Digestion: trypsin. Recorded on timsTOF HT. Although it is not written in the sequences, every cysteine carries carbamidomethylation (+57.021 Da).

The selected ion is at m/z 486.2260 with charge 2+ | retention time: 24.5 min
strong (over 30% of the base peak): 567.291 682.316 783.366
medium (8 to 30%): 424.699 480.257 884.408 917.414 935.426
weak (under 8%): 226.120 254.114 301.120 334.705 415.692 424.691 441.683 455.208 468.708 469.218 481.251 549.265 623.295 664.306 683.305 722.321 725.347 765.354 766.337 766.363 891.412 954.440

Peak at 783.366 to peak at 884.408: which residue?
The separation is 101.042, consistent with threonine (T) at residue mass 101.048.

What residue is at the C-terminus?
Arginine (R).

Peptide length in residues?
Residue count: 9.

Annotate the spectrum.
480.26 (y4+); 567.29 (y5+); 664.31 (y6-H2O+); 682.32 (y6+); 765.35 (y7-H2O+); 766.34 (y7-NH3+); 783.37 (y7+); 884.41 (y8+)

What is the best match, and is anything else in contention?
- STTDSGTFR (99%)

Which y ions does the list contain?
y4, y5, y6, y7 and y8.

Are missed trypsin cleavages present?
No missed cleavages.

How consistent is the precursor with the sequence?
Against the calculated m/z of 486.2251, the error is +1.9 ppm.

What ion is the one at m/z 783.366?
m/z 783.366 is identified as y7+, representing the last 7 residues (TDSGTFR), charge 1+.